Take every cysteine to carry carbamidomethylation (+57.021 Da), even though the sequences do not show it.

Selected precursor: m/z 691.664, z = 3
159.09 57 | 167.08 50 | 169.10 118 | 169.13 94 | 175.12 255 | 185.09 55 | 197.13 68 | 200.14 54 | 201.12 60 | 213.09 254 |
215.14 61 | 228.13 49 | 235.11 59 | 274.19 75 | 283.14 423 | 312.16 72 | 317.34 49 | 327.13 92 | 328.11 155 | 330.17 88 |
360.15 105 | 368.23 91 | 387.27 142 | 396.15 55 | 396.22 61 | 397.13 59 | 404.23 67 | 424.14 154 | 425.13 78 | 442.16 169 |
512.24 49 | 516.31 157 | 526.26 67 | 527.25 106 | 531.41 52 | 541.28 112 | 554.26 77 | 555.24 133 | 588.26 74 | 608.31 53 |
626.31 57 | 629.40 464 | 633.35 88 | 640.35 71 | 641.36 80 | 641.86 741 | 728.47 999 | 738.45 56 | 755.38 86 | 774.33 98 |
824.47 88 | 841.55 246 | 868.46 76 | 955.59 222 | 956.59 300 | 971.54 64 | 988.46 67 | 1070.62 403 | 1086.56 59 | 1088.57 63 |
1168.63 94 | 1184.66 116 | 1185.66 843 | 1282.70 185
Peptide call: FTM[Oxidation]YEWIDFALVHTQR
Confidence in the match: 0.90
Modified residues: oxidation on M3
Molecular formula: C97H137N23O26S
Calculated mass: 2071.9826 Da
Intensity explained: 9%
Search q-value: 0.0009
Protein: DinB-like domain-containing protein (Fjoh_4308, A5FBU5)
Organism: Flavobacterium johnsoniae
Neutral mass: 2071.970 Da
Order taken from the database: F1-M3, Y4-I7, A10-L11, T14-Q15
Peak labels:
175.12,y1 +R
404.23,y3 +TQ
541.28,y4 +H
640.35,y5 +V
824.47,y7 +AL
971.54,y8 +F
1086.56,y9 +D
396.15,b3 +FTM[Oxidation]
159.09,imm. W

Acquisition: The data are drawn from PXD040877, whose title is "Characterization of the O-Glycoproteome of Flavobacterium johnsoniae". Species of origin: Flavobacterium johnsoniae UW101. The sample: strain: UW101; material: soluble fraction; extract: SDS-PAGE gel bands, trypsin digest. The protease used was trypsin. What were the spectra measured on? Orbitrap Fusion Lumos.